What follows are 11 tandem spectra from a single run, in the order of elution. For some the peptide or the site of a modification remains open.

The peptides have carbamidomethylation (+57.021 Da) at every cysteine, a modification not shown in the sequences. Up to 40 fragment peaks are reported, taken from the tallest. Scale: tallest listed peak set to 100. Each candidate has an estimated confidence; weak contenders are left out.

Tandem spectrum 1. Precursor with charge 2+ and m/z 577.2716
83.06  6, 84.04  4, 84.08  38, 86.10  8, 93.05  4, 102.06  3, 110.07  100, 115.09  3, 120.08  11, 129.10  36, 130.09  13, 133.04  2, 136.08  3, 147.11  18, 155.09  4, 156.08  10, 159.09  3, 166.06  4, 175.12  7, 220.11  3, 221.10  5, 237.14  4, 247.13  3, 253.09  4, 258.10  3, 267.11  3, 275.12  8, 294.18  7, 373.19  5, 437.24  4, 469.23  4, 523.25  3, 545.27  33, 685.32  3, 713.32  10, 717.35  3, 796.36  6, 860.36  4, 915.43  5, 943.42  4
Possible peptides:
  TDRPNEM(+15.99)FK (prob. 99%)
Modified residues: oxidation on M7
Molecular formula: C48H76N14O17S
Error: +4.6 ppm
Share of listed intensity explained: 52%
Fragment ions: y1 = 147.11; y2 = 294.18; y7(2+) = 469.23; b3 = 373.19; b6 = 713.32; b7 = 860.36; y1-H2O = 129.10; y1-NH3 = 130.09; y6-CH4SO = 717.35; y7-CH4SO(2+) = 437.24; b7-CH4SO = 796.36; b8-CH4SO = 943.42; a6 = 685.32; precursor-CH4SO(2+) = 545.27; imm E-H2O = 84.04; imm K-NH3 = 84.08; imm E = 102.06; imm F = 120.08

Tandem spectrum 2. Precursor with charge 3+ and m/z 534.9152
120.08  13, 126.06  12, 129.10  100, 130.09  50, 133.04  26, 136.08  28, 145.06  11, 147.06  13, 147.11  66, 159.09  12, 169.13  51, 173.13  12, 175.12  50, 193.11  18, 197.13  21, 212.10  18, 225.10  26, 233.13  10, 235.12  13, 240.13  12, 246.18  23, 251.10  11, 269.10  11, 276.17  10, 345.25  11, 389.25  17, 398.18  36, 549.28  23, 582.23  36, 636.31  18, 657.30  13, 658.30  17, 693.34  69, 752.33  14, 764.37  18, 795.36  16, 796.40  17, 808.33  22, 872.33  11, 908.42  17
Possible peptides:
  SHNQDLGSAGSCLTR (prob. 99%)
Modified residues: only the fixed ones
Molecular formula: C62H103N23O25S
Error: +1.3 ppm
Share of listed intensity explained: 33%
Fragment ions: y1 = 175.12; y2 = 276.17; y3 = 389.25; y4 = 549.28; y5 = 636.31; y6 = 693.34; y7 = 764.37; y9 = 908.42; b2 = 225.10; b5 = 582.23; b7 = 752.33; imm C(cam) = 133.04

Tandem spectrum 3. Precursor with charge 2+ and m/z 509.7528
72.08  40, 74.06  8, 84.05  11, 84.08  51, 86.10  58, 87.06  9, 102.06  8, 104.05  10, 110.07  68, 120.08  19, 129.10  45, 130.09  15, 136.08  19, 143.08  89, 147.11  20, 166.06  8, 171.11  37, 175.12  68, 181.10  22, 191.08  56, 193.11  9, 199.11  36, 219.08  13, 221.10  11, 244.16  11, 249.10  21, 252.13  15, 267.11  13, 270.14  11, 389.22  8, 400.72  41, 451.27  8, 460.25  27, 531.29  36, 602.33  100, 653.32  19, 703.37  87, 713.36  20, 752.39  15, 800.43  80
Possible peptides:
  SMPTAAAVDR (prob. 99%)
Modified residues: none
Molecular formula: C41H71N13O15S
Error: -0.3 ppm
Share of listed intensity explained: 63%
Fragment ions: y1 = 175.12; y3 = 389.22; y4 = 460.25; y5 = 531.29; y6 = 602.33; y7 = 703.37; y8 = 800.43; y8(2+) = 400.72; b2 = 219.08; a2 = 191.08; int. AA = 143.08; int. AV = 171.11; int. PT-H2O = 181.10; int. PT = 199.11; int. PTA-H2O = 252.13; int. PTA = 270.14; imm V = 72.08; imm T = 74.06; imm M = 104.05

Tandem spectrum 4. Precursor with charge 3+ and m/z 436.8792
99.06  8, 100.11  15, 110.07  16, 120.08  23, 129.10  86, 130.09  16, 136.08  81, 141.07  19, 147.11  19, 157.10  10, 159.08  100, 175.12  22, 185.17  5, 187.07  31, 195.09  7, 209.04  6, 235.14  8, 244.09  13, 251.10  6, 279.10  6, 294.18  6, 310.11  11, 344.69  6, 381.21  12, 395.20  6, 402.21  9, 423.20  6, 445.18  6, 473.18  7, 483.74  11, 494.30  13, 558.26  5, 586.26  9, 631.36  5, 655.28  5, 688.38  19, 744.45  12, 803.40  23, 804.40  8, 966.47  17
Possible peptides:
  DAGVYDGHLSFK (prob. 99%)
Modified residues: none
Molecular formula: C59H85N15O19
Error: +0.9 ppm
Share of listed intensity explained: 81%
Fragment ions: y1 = 147.11; y2 = 294.18; y3 = 381.21; y4 = 494.30; y5 = 631.36; y6 = 688.38; y6(2+) = 344.69; y7 = 803.40; y7(2+) = 402.21; y8 = 966.47; y8(2+) = 483.74; b2 = 187.07; b3 = 244.09; y1-H2O = 129.10; y1-NH3 = 130.09; a2 = 159.08; int. GV = 157.10; int. GH = 195.09; int. YD-CO = 251.10; int. YD = 279.10; int. DGH = 310.11; int. GHLS = 395.20; int. DGHL = 423.20; int. YDGH = 473.18; imm H = 110.07; imm F = 120.08; imm Y = 136.08

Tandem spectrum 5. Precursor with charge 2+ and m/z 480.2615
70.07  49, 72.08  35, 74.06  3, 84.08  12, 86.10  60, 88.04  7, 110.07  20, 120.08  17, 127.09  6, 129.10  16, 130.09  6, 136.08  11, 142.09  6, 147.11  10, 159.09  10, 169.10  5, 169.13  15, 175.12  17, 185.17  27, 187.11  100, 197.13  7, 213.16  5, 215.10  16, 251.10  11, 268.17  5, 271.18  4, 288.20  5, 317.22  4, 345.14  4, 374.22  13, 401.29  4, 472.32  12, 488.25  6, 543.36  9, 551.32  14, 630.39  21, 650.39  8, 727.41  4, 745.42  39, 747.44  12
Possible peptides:
  DVDSAALLR (prob. 99%)
Modified residues: none
Molecular formula: C40H70N12O15
Error: +0.1 ppm
Share of listed intensity explained: 53%
Fragment ions: y1 = 175.12; y2 = 288.20; y3 = 401.29; y4 = 472.32; y5 = 543.36; y6 = 630.39; y7 = 745.42; b2 = 215.10; y2-NH3 = 271.18; y7-H2O = 727.41; a1 = 88.04; a2 = 187.11; int. DSAA = 345.14; imm V = 72.08; imm L/I = 86.10

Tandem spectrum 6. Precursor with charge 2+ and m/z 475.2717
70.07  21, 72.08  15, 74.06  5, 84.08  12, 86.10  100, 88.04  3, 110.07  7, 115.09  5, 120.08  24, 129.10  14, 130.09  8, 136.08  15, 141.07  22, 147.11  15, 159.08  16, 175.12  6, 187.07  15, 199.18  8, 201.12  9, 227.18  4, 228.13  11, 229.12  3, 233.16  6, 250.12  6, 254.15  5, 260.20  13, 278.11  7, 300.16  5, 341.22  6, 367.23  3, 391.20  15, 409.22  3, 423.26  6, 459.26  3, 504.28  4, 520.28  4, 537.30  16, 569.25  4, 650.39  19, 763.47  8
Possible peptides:
  ADLLNYLK (prob. 99%)
Modified residues: none
Molecular formula: C44H72N10O13
Error: +0.9 ppm
Share of listed intensity explained: 72%
Fragment ions: y1 = 147.11; y2 = 260.20; y3 = 423.26; y4 = 537.30; y5 = 650.39; y6 = 763.47; b2 = 187.07; b3 = 300.16; y1-H2O = 129.10; y1-NH3 = 130.09; y4-NH3 = 520.28; a2 = 159.08; int. LL-CO = 199.18; int. DL-CO = 201.12; int. LL = 227.18; int. LN = 228.13; int. DL = 229.12; int. NY-CO = 250.12; int. NY = 278.11; int. LLN = 341.22; int. LNY = 391.20; int. LLNY = 504.28; imm K-NH3 = 84.08; imm L/I = 86.10; imm D = 88.04; imm Y = 136.08

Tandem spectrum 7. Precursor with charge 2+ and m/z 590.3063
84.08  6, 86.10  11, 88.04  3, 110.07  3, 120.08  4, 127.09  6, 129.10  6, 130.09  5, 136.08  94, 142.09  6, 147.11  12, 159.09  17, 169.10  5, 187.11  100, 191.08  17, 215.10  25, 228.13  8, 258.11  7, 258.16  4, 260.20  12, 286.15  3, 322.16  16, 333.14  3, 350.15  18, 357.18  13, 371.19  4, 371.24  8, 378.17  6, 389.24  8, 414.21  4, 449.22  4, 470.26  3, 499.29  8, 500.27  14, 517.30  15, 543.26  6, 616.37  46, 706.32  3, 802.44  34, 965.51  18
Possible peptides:
  DVYWVQELK (prob. 99%)
Modified residues: none
Molecular formula: C56H82N12O16
Error: +0.7 ppm
Share of listed intensity explained: 90%
Fragment ions: y1 = 147.11; y2 = 260.20; y3 = 389.24; y4 = 517.30; y5 = 616.37; y6 = 802.44; y7 = 965.51; b2 = 215.10; b3 = 378.17; y1-H2O = 129.10; y1-NH3 = 130.09; y4-H2O = 499.29; y4-NH3 = 500.27; a1 = 88.04; a2 = 187.11; int. VQ = 228.13; int. QE = 258.11; int. WV-CO = 258.16; int. WV = 286.15; int. YW-CO = 322.16; int. YW = 350.15; int. VQE = 357.18; int. QEL = 371.19; int. WVQ = 414.21; int. VYW = 449.22; int. VQEL = 470.26; int. WVQE = 543.26; imm K-NH3 = 84.08; imm L/I = 86.10; imm Y = 136.08; imm W = 159.09

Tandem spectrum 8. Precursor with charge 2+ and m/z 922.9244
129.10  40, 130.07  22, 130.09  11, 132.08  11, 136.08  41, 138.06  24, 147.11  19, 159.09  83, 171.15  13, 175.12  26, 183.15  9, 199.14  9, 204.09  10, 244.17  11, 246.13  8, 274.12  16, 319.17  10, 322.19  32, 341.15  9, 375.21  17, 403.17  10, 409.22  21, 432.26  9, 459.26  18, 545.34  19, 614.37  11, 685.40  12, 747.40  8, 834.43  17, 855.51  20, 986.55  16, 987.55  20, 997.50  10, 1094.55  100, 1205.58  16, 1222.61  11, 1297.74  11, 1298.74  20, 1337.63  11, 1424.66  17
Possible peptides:
  FSWSDQPYSSDILGSR (prob. 99%)
Modified residues: none
Molecular formula: C82H117N21O28
Error: -1.9 ppm
Share of listed intensity explained: 53%
Fragment ions: y1 = 175.12; y3 = 319.17; y4 = 432.26; y5 = 545.34; y7 = 747.40; y8 = 834.43; y9 = 997.50; y10 = 1094.55; y11 = 1222.61; y12 = 1337.63; y13 = 1424.66; y11-NH3 = 1205.58; b3-H2O = 403.17; int. SW-CO = 246.13; int. SW = 274.12; int. DQP = 341.15; imm Y = 136.08; imm W = 159.09

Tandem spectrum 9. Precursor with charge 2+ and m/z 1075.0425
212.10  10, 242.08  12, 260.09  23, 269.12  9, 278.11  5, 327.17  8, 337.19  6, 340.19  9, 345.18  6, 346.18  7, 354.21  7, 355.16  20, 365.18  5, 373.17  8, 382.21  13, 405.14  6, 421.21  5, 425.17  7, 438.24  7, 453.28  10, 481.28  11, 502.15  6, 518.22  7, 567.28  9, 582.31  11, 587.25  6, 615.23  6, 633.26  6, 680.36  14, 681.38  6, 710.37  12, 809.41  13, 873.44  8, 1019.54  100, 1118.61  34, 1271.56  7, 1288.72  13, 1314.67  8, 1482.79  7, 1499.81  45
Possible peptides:
  DGSIYNPNGIVPLELEQYK (prob. 99%)
Modified residues: none
Molecular formula: C97H149N23O32
Error: -1.6 ppm
Share of listed intensity explained: 80%
Fragment ions: y3 = 438.24; y4 = 567.28; y5 = 680.36; y6 = 809.41; y8 = 1019.54; y9 = 1118.61; y11 = 1288.72; y13 = 1499.81; b3 = 260.09; b4 = 373.17; y3-NH3 = 421.21; y13-NH3 = 1482.79; b3-H2O = 242.08; b4-H2O = 355.16; b5-H2O = 518.22; b6-NH3 = 633.26; a4 = 345.18; int. NP = 212.10; int. PNG = 269.12; int. YN = 278.11; int. PLE = 340.19; int. PNGI = 382.21; int. PNGIV = 481.28; int. PLELE = 582.31; int. PLELEQ = 710.37

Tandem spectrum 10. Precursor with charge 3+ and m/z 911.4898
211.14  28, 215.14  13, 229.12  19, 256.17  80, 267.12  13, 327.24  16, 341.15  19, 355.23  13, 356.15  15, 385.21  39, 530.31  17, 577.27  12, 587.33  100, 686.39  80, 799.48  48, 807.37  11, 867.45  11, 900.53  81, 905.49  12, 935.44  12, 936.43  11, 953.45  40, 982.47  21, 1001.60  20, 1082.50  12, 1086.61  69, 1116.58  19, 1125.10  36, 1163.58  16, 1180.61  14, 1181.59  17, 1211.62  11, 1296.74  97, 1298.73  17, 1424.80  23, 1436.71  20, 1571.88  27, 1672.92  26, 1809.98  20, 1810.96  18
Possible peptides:
  VGVVEPNEVHTFQPLWTLVGGGLQR (prob. 99%)
Modified residues: none
Molecular formula: C125H194N34O35
Error: +1.1 ppm
Share of listed intensity explained: 79%
Fragment ions: y5 = 530.31; y6 = 587.33; y7 = 686.39; y8 = 799.48; y9 = 900.53; y10 = 1086.61; y12 = 1296.74; y13 = 1424.80; y14 = 1571.88; y15 = 1672.92; y16 = 1809.98; y16(2+) = 905.49; y20(2+) = 1125.10; b3 = 256.17; b4 = 355.23; b13 = 1436.71; y20-NH3(2+) = 1116.58; y21-H2O(2+) = 1180.61; a4 = 327.24; int. PL = 211.14; int. TL = 215.14; int. VE = 229.12; int. EPN = 341.15; int. GVVE = 385.21; int. PNEVH = 577.27

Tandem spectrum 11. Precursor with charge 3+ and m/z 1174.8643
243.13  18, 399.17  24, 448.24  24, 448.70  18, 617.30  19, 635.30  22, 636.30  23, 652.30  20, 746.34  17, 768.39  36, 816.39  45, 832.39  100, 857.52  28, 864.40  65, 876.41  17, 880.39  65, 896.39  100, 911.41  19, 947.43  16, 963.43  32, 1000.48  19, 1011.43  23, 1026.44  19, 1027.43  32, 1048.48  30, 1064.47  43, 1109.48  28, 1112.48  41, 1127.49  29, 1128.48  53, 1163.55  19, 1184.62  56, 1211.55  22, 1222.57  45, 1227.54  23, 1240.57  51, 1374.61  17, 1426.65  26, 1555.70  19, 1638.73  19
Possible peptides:
  LGATYEFEDTLWETLTDFYVTMPM(+15.99)GM(+15.99)TAEK (prob. 70%)
  LGATYEFEDTLWETLTDFYVTM(+15.99)PMGM(+15.99)TAEK (prob. 10%)
  LGATYEFEDTLWETLTDFYVTM(+15.99)PM(+15.99)GMTAEK (prob. 5%)
The doubt is over which residue is modified.
Fragment ions (best match): y4 = 448.24; y6 = 652.30; y8 = 896.39; y8(2+) = 448.70; y9 = 1027.43; y10 = 1128.48; y11 = 1227.54; b6 = 635.30; b8 = 911.41; b9 = 1026.44; b10 = 1127.49; b11 = 1240.57; b12 = 1426.65; b13 = 1555.70; y8-CH4SO = 832.39; y9-CH4SO = 963.43; y10-CH4SO = 1064.47; y11-CH4SO = 1163.55; b6-H2O = 617.30; b10-H2O = 1109.48; b11-H2O = 1222.57; b14-H2O = 1638.73

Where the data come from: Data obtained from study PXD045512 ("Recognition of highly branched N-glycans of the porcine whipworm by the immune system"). Taxonomy: Trichuris suis. SDS-PAGE band excised, reduced, alkylated, in-gel trypsin digestion; nano-LC on Acclaim PepMap C18 (25 cm) with acetonitrile/formic acid gradient; Q Exactive HF Orbitrap, positive mode, top-10 HCD data-dependent acquisition. The enzyme used for digestion was trypsin.